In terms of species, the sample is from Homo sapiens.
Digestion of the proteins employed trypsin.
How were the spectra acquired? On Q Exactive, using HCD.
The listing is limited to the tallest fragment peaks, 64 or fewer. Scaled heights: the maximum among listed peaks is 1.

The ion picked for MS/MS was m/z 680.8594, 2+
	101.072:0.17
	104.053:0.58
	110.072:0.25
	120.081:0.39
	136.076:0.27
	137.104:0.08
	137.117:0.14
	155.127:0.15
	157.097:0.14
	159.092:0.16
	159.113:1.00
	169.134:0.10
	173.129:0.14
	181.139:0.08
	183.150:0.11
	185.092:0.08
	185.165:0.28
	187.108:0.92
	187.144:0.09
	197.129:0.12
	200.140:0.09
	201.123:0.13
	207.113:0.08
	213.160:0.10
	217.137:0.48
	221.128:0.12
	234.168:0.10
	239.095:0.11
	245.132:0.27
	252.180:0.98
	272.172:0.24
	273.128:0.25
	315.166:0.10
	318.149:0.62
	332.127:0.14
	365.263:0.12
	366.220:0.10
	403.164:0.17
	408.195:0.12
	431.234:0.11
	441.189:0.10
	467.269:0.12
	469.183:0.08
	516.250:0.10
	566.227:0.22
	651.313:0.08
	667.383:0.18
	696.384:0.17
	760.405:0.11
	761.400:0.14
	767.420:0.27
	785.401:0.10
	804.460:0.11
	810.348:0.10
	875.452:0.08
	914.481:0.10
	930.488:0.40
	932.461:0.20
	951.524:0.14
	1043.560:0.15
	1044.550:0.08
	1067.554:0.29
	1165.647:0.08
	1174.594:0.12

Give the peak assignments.
- 159.113: a2
- 252.180: y2
- 187.108: b2
- 318.149: b3
- 104.053: imm(M)
- 217.137: internal ML-28
- 930.488: y8
- 136.076: imm(Y)
- 767.420: y7
- 245.132: internal ML
- 403.164: internal AAEM
- 696.384: y6
- 1043.560: y9
- 155.127: y1
- 137.117: y1-18
- 332.127: internal AEM
- 365.263: y3
- 408.195: internal MLY
- 431.234: b4
- 234.168: y2-18

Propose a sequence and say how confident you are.
* SVMLYAAEMIPK(+8) (prob. 0.99)

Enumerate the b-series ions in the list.
b2, b3 and b4.

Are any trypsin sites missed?
None present.

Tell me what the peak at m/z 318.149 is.
m/z 318.149: b3, the first 3 residues (SVM), charge 1+.